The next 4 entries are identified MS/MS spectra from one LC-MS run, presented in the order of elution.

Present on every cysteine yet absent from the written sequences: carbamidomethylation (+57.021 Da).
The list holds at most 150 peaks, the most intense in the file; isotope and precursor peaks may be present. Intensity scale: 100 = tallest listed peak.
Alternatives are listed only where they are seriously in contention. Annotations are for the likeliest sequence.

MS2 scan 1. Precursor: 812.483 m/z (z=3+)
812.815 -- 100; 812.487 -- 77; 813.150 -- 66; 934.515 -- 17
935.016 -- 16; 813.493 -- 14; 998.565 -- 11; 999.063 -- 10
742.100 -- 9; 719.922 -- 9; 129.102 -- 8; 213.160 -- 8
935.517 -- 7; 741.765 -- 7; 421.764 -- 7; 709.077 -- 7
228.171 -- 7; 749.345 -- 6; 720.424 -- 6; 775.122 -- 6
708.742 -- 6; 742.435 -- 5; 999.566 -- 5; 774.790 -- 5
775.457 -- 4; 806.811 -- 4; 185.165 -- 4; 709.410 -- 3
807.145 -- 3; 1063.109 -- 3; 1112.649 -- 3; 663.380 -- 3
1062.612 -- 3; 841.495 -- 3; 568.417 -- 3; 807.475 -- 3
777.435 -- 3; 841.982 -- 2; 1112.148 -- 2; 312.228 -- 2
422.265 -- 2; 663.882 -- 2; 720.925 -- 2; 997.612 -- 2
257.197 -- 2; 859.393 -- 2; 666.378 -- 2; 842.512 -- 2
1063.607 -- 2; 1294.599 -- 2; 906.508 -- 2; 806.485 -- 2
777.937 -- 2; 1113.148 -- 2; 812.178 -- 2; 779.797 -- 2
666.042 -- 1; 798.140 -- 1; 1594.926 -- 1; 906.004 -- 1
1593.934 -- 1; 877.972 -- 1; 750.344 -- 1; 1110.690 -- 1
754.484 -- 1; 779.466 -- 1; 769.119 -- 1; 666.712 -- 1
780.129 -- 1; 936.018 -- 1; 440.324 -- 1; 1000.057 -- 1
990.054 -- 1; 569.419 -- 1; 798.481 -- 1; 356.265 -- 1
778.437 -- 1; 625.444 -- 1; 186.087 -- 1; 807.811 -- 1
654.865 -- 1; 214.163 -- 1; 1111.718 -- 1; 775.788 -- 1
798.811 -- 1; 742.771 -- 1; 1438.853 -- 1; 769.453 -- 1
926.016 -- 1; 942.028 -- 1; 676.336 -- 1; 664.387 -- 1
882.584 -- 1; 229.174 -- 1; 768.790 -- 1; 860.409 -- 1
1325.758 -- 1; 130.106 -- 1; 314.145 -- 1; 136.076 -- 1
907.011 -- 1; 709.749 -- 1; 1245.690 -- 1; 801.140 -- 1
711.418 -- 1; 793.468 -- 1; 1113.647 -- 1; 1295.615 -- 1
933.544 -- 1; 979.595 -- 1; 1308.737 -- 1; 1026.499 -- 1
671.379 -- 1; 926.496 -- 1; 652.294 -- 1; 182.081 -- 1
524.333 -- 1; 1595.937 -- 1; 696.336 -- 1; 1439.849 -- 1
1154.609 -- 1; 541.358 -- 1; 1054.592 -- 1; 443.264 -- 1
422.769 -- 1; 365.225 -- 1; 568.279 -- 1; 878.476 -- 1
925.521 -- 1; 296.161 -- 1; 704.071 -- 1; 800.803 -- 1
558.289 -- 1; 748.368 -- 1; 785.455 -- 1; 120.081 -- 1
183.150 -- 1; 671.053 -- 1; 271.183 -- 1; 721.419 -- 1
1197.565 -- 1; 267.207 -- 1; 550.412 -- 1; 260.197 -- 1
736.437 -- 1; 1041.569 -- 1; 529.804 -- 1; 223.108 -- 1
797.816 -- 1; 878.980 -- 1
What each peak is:
m/z 541.358: y4
m/z 271.183: y4++
m/z 842.512: y7
m/z 421.764: y7++
m/z 529.804: y9++
m/z 1325.758: y12
m/z 663.380: y12++
m/z 1438.853: y13
m/z 719.922: y13++
m/z 777.435: y14++
m/z 841.495: y15++
m/z 906.004: y16++
m/z 934.515: y17++
m/z 998.565: y18++
m/z 1062.612: y19++
m/z 708.742: y19+++
m/z 1112.148: y20++
m/z 741.765: y20+++
m/z 779.466: y21+++
m/z 213.160: b2
m/z 312.228: b3
m/z 440.324: b4
m/z 568.417: b5
m/z 625.444: b6
m/z 754.484: b7
m/z 882.584: b8
m/z 997.612: b9
m/z 1110.690: b10
m/z 1593.934: b15
m/z 524.333: y4-NH3
m/z 1041.569: y9-NH3
m/z 1308.737: y12-NH3
m/z 654.865: y12-NH3++
m/z 711.418: y13-NH3++
m/z 925.521: y17-H2O++
m/z 926.016: y17-NH3++
m/z 990.054: y18-NH3++
m/z 550.412: b5-H2O
m/z 979.595: b9-H2O
m/z 185.165: a2
m/z 806.485: p-H2O+++
m/z 806.811: p-NH3+++
m/z 812.487: p+++
m/z 228.171: int VK
m/z 257.197: int KK
m/z 356.265: int VKK
m/z 443.264: int KKGE
m/z 214.163: b2 isotope
m/z 229.174: int VK isotope
m/z 422.265: y7++ isotope
m/z 422.769: y7++ 2nd isotope
m/z 569.419: b5 isotope
m/z 663.882: y12++ isotope
m/z 664.387: y12++ 2nd isotope
m/z 709.077: y19+++ isotope
m/z 709.410: y19+++ 2nd isotope
m/z 709.749: y19+++ 3rd isotope
m/z 720.424: y13++ isotope
m/z 720.925: y13++ 2nd isotope
m/z 742.100: y20+++ isotope
m/z 742.435: y20+++ 2nd isotope
m/z 742.771: y20+++ 3rd isotope
m/z 777.937: y14++ isotope
m/z 778.437: y14++ 2nd isotope
m/z 779.797: y21+++ isotope
m/z 780.129: y21+++ 2nd isotope
m/z 807.145: p-NH3+++ isotope
m/z 807.475: p-NH3+++ 2nd isotope
m/z 807.811: p-NH3+++ 3rd isotope
m/z 812.815: p+++ isotope
m/z 813.150: p+++ 2nd isotope
m/z 906.508: y16++ isotope
m/z 907.011: y16++ 2nd isotope
m/z 935.016: y17++ isotope
m/z 935.517: y17++ 2nd isotope
m/z 936.018: y17++ 3rd isotope
m/z 999.063: y18++ isotope
m/z 999.566: y18++ 2nd isotope
m/z 1063.109: y19++ isotope
m/z 1063.607: y19++ 2nd isotope
m/z 1112.649: y20++ isotope
m/z 1113.148: y20++ 2nd isotope
m/z 1113.647: y20++ 3rd isotope
m/z 1439.849: y13 isotope
m/z 1594.926: b15 isotope
m/z 1595.937: b15 2nd isotope
Best hit: VIVKKGEKDIPGLTDTTVPRRL - secure
Modifications: none; Bond coverage: 13 of 21; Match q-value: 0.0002; Taxon: Homo sapiens

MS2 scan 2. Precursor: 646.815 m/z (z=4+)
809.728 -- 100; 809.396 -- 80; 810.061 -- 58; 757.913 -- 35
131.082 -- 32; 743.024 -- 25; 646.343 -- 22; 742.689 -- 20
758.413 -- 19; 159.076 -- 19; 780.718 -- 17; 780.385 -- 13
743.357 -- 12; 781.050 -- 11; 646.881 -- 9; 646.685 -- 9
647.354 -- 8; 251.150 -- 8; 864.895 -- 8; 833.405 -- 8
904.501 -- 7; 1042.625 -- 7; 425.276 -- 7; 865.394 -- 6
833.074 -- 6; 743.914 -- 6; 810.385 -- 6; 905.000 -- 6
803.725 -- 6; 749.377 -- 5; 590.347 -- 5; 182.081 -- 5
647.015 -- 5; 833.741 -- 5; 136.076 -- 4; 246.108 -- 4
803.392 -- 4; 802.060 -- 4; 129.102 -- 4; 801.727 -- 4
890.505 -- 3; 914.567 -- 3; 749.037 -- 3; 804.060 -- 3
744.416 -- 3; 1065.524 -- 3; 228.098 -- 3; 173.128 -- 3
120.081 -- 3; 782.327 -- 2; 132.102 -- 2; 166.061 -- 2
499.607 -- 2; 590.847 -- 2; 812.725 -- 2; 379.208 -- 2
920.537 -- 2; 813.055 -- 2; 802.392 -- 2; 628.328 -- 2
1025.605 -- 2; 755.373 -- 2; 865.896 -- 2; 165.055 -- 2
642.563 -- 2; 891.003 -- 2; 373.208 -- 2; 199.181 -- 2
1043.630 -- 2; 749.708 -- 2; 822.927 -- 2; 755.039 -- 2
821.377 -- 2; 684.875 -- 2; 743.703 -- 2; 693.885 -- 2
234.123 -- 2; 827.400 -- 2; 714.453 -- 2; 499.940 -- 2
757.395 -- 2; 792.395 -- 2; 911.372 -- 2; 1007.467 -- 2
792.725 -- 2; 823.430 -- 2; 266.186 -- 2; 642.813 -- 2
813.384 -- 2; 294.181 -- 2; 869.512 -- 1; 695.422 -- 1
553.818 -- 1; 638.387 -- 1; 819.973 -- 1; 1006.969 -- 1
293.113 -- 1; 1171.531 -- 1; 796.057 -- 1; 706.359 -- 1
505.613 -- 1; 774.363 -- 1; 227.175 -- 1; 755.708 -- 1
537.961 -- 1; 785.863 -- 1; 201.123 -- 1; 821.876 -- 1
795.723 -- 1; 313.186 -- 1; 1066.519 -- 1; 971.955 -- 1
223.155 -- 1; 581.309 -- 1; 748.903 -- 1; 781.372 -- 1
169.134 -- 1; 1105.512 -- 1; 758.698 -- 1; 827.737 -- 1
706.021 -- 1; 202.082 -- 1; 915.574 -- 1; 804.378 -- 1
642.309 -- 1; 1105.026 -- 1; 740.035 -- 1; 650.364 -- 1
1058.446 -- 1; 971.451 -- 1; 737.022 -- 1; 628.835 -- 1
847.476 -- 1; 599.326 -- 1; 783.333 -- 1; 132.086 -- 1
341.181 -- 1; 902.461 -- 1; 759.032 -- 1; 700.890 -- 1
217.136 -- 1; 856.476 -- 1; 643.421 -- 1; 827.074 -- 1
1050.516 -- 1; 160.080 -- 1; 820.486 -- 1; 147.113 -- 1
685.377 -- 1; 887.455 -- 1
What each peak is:
m/z 182.081: y1
m/z 782.327: y6
m/z 911.372: y7
m/z 1058.446: y8
m/z 1171.531: y9
m/z 785.863: y12++
m/z 821.377: y13++
m/z 864.895: y14++
m/z 971.451: y17++
m/z 1006.969: y18++
m/z 742.689: y20+++
m/z 780.385: y21+++
m/z 809.396: y22+++
m/z 833.074: y23+++
m/z 159.076: b2
m/z 246.108: b3
m/z 757.395: b9
m/z 801.727: b23+++
m/z 293.113: y2-H2O
m/z 1105.026: y20-NH3++
m/z 228.098: b3-H2O
m/z 341.181: b4-H2O
m/z 131.082: a2
m/z 642.309: p-H2O++++
m/z 642.563: p-NH3++++
m/z 173.128: int SL-CO
m/z 201.123: int SL
m/z 120.081: immonium F
m/z 136.076: immonium Y
m/z 132.086: a2 isotope
m/z 160.080: b2 isotope
m/z 642.813: p-NH3++++ isotope
m/z 743.024: y20+++ isotope
m/z 743.357: y20+++ 2nd isotope
m/z 780.718: y21+++ isotope
m/z 781.050: y21+++ 2nd isotope
m/z 783.333: y6 isotope
m/z 802.060: b23+++ isotope
m/z 802.392: b23+++ 2nd isotope
m/z 809.728: y22+++ isotope
m/z 810.061: y22+++ 2nd isotope
m/z 821.876: y13++ isotope
m/z 833.405: y23+++ isotope
m/z 833.741: y23+++ 2nd isotope
m/z 865.394: y14++ isotope
m/z 865.896: y14++ 2nd isotope
m/z 971.955: y17++ isotope
m/z 1007.467: y18++ isotope
Best hit: SASLGRAGGVSAQRDLFEERGEEY - secure
Modifications: none; Bond coverage: 15 of 23; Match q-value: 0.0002; Taxon: Homo sapiens

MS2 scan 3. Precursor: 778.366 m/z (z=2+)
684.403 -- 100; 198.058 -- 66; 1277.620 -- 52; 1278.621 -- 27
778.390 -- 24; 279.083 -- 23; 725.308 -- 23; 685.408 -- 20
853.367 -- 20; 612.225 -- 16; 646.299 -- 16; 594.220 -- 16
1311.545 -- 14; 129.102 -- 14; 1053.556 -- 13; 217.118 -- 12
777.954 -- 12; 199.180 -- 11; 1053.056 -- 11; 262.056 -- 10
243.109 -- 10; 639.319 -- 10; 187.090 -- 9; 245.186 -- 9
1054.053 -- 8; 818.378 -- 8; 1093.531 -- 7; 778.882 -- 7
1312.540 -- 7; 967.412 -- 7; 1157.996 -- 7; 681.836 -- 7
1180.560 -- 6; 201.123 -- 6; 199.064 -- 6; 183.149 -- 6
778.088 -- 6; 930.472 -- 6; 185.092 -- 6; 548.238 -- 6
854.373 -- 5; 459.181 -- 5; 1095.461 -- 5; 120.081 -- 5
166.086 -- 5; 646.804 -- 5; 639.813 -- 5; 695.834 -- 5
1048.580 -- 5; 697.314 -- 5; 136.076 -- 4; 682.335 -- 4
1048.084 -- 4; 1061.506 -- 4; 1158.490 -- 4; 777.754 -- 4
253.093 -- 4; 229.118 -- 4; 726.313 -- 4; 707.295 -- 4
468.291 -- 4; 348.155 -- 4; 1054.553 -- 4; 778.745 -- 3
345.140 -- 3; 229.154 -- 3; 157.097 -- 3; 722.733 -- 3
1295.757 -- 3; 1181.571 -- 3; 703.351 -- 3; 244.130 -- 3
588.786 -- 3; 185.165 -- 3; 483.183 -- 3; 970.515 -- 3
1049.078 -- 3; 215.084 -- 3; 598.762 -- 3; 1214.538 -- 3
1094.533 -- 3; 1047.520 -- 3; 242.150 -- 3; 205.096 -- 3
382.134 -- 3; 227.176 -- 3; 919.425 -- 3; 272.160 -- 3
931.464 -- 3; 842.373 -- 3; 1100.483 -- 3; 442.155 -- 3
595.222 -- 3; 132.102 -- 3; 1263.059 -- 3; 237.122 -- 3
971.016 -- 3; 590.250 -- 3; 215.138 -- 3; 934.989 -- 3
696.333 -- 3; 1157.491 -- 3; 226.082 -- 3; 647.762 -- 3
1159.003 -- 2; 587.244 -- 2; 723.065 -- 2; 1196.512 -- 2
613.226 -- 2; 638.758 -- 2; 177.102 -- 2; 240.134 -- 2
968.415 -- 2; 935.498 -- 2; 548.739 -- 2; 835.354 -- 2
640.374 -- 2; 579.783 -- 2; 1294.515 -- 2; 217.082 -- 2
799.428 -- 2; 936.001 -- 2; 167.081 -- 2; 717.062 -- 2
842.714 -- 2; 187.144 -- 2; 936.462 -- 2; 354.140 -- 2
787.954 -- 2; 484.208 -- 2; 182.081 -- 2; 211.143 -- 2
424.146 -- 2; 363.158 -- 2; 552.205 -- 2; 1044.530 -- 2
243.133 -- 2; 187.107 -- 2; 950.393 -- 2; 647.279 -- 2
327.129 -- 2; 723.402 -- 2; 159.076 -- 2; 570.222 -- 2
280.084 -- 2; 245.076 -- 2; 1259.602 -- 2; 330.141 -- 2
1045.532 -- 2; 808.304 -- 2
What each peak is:
m/z 132.102: y1
m/z 245.186: y2
m/z 253.093: b2
m/z 382.134: b3
m/z 483.183: b4
m/z 612.225: b5
m/z 725.308: b6
m/z 363.158: b6++
m/z 853.367: b7
m/z 967.412: b8
m/z 484.208: b8++
m/z 1095.461: b9
m/z 548.238: b9++
m/z 1196.512: b10
m/z 598.762: b10++
m/z 1311.545: b11
m/z 227.176: y2-H2O
m/z 594.220: b5-H2O
m/z 707.295: b6-H2O
m/z 835.354: b7-H2O
m/z 950.393: b8-NH3
m/z 590.250: b10-NH3++
m/z 1294.515: b11-NH3
m/z 647.762: b11-NH3++
m/z 354.140: a3
m/z 697.314: a6
m/z 327.129: int QTD-H2O
m/z 345.140: int QTD
m/z 459.181: int NQTD
m/z 548.739: b9++ isotope
m/z 595.222: b5-H2O isotope
m/z 613.226: b5 isotope
m/z 726.313: b6 isotope
m/z 854.373: b7 isotope
m/z 968.415: b8 isotope
m/z 1312.540: b11 isotope
Best hit: HDETEIQNQTDLL - secure
Modifications: none; Bond coverage: 11 of 12; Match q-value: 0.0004; Taxon: Homo sapiens

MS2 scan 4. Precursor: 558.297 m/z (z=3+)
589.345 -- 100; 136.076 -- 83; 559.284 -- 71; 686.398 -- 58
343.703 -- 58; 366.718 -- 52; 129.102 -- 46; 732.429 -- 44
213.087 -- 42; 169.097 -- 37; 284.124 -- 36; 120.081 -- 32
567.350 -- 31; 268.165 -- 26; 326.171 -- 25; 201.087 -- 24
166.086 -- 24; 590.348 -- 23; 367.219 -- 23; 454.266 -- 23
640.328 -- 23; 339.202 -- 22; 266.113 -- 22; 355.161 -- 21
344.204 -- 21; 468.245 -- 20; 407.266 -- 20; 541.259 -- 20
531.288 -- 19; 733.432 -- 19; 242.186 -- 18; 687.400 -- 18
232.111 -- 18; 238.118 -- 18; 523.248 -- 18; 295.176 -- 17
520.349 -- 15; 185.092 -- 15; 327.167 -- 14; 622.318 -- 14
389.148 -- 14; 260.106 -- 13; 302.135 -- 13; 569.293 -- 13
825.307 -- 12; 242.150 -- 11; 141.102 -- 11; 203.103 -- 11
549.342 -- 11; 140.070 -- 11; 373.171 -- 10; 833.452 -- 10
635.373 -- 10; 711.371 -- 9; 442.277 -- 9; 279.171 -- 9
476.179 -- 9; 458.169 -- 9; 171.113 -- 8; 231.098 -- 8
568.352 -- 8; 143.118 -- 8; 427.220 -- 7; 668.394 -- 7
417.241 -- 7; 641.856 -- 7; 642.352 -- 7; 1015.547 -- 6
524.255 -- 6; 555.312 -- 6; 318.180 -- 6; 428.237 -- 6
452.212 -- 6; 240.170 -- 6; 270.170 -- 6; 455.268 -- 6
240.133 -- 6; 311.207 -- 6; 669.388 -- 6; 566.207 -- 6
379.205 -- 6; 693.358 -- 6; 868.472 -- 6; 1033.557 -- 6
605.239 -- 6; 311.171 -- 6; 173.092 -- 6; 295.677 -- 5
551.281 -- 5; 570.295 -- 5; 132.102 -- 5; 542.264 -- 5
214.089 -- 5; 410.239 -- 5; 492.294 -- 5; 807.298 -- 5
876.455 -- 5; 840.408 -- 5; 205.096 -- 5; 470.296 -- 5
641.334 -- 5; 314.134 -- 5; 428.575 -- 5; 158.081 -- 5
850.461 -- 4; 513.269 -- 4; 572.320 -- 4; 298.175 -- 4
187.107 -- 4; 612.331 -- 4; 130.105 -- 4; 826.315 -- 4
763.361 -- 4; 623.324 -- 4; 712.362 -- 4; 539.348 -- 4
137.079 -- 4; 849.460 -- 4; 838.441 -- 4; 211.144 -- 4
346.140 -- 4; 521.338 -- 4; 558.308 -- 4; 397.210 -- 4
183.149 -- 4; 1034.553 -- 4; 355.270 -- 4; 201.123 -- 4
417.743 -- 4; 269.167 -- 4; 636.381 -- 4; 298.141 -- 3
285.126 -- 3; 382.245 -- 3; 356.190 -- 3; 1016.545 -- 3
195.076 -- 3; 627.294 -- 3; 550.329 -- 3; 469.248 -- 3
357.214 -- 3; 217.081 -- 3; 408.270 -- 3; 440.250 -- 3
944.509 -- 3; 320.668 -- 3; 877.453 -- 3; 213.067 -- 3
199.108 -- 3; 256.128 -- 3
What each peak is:
m/z 166.086: y1
m/z 279.171: y2
m/z 407.266: y3
m/z 520.349: y4
m/z 635.373: y5
m/z 732.429: y6
m/z 366.718: y6++
m/z 417.241: y7++
m/z 1033.557: y9
m/z 231.098: b2
m/z 302.135: b3
m/z 373.171: b4
m/z 541.259: b6
m/z 640.328: b7
m/z 711.371: b8
m/z 840.408: b9
m/z 944.509: y8-H2O
m/z 1015.547: y9-H2O
m/z 641.856: y12-H2O++
m/z 213.087: b2-H2O
m/z 284.124: b3-H2O
m/z 355.161: b4-H2O
m/z 452.212: b5-H2O
m/z 523.248: b6-H2O
m/z 622.318: b7-H2O
m/z 693.358: b8-H2O
m/z 203.103: a2
m/z 513.269: a6
m/z 612.331: a7
m/z 240.133: int AAP
m/z 242.150: int AVA
m/z 268.165: int PAV
m/z 311.171: int AAPA
m/z 314.134: int TPD
m/z 326.171: int PDI
m/z 339.202: int APAV
m/z 355.270: int IKL
m/z 357.214: int DIK
m/z 427.220: int TPDI
m/z 454.266: int PDIK
m/z 468.245: int PAVAE
m/z 470.296: int DIKL
m/z 567.350: int PDIKL
m/z 569.293: int PAVAET
m/z 120.081: immonium F
m/z 214.089: b2-H2O isotope
m/z 269.167: int PAV isotope
m/z 285.126: b3-H2O isotope
m/z 367.219: y6++ isotope
m/z 408.270: y3 isotope
m/z 417.743: y7++ isotope
m/z 455.268: int PDIK isotope
m/z 469.248: int PAVAE isotope
m/z 524.255: b6-H2O isotope
m/z 542.264: b6 isotope
m/z 568.352: int PDIKL isotope
m/z 570.295: int PAVAET isotope
m/z 623.324: b7-H2O isotope
m/z 636.381: y5 isotope
m/z 641.334: b7 isotope
m/z 642.352: y12-H2O++ isotope
m/z 733.432: y6 isotope
m/z 1016.545: y9-H2O isotope
m/z 1034.553: y9 isotope
Best hit: ETAAPAVAETPDIKLF - secure
Modifications: none; Bond coverage: 13 of 15; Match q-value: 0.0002; Taxon: Homo sapiens

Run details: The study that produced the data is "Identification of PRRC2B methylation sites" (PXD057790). Taxon: Homo sapiens. Experimental condition: strain: HEK 293T; extract: chymotrypsin digest. The sample was digested using chymotrypsin. The mass spectrometer used was Q Exactive, with HCD as the fragmentation method.